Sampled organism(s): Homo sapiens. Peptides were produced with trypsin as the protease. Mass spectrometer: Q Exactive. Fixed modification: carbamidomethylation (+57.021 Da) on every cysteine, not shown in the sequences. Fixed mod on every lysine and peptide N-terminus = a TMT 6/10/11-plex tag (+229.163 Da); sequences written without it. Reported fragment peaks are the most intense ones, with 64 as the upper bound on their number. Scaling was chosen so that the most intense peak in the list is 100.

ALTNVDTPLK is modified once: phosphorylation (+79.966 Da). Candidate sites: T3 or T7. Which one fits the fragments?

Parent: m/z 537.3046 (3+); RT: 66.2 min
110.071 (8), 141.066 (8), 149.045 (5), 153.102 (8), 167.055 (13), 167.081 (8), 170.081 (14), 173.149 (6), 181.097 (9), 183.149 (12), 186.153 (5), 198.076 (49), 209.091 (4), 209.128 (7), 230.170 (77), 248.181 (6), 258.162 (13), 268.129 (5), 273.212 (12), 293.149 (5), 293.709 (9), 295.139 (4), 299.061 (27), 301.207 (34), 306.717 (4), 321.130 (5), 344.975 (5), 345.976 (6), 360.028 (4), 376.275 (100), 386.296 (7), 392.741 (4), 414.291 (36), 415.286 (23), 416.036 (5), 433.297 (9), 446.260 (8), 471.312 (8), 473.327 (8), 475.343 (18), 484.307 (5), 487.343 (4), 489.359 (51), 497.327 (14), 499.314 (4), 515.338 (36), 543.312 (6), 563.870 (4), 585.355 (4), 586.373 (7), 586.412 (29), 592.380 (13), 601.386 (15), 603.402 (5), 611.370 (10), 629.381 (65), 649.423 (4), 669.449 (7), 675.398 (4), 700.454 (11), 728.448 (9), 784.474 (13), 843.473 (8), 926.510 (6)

b3 at 515.338, b4 at 629.381 and b5 at 728.448 can be matched with the modification on T7, but not with it on T3. Site = T7; peptide = ALTNVDT[+79.9663]PLK.

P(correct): 99%
Annotation: {"intact tag": 230.170, "a1": 273.212, "y3^2": 293.709, "b1": 301.207, "y1": 376.275, "a2": 386.296, "y5-98^2": 392.741, "b2": 414.291, "a3": 487.343, "y2": 489.359, "b3-18": 497.327, "b3": 515.338, "y3": 586.412, "a4": 601.386, "b4-18": 611.370, "b4": 629.381, "y4-98": 669.449, "a5": 700.454, "b5": 728.448, "y5-98": 784.474, "b6": 843.473, "b7-98": 926.510}